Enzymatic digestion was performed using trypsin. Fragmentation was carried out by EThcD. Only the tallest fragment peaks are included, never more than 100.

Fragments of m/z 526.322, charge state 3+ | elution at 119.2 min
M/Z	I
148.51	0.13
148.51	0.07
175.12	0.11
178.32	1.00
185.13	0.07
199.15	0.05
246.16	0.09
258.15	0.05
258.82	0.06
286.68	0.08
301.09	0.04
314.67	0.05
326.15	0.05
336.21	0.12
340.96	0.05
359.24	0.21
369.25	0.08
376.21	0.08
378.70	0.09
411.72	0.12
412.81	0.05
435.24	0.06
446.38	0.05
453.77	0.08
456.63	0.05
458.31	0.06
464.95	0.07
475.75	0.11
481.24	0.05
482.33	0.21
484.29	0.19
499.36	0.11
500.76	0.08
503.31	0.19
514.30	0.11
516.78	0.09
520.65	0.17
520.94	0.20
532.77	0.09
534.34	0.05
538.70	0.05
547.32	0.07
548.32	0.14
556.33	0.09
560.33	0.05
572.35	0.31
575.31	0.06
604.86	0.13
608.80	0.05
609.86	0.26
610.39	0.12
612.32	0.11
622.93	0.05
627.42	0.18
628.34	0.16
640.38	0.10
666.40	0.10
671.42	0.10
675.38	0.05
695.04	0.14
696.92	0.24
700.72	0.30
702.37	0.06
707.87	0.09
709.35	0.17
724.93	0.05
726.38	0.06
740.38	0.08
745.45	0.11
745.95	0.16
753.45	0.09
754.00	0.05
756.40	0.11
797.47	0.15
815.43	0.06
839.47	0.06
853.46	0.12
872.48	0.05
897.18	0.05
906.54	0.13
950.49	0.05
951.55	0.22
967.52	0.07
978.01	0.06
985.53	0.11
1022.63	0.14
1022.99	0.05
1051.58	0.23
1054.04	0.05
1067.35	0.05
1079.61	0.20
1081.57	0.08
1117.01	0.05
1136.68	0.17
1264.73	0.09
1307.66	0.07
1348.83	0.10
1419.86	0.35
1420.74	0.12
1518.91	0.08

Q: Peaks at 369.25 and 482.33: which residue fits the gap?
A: The gap is 113.08, which matches leucine or isoleucine (L/I), residue mass 113.08.

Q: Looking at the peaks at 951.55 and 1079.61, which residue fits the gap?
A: The residue matching the gap of 128.06 is glutamine (Q), residue mass 128.06.

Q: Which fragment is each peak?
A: y1 +R at 175.12 | y2 +A at 246.16 | y3 +L at 359.24 | y4 +V at 458.31 | y5 +N at 572.35 | y5++ at 286.68 | y6 +V at 671.42 | y6++ at 336.21 | y10++ at 484.29 | y11++ +Q at 548.32 | y12++ +L at 604.86 | y13++ +A at 640.38 | y14++ +L at 696.92 | y14+++ at 464.95 | z5 at 556.33 | z8 +AAV at 797.47 | z10 +GP at 951.55 | z11 +Q at 1079.61 | z15++ at 745.45 | b2 +AL at 185.13 | b4 +LA at 369.25 | b5 +L at 482.33 | b6 +Q at 610.39 | b10 at 906.54 | c5 at 499.36 | c6 +Q at 627.42 | c11 at 1022.63 | c12 +N at 1136.68 | c14 +VL at 1348.83 | c15 +A at 1419.86 | z13+H at 1264.73 | p-NH3+++ at 520.65 | z15++ isotope at 745.95

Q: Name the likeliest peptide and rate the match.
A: ALLALQGPAAVNVLAR
Reliability: 0.99
Other contenders: none
Probable co-eluting peptide: FAYVDILQNPEIR, charge 3, m/z 526.62; its peaks: b4 at 481.24 | y4 at 514.30 | y5 at 628.34 | b6 at 709.35 | y6 at 756.40 | b8 at 950.49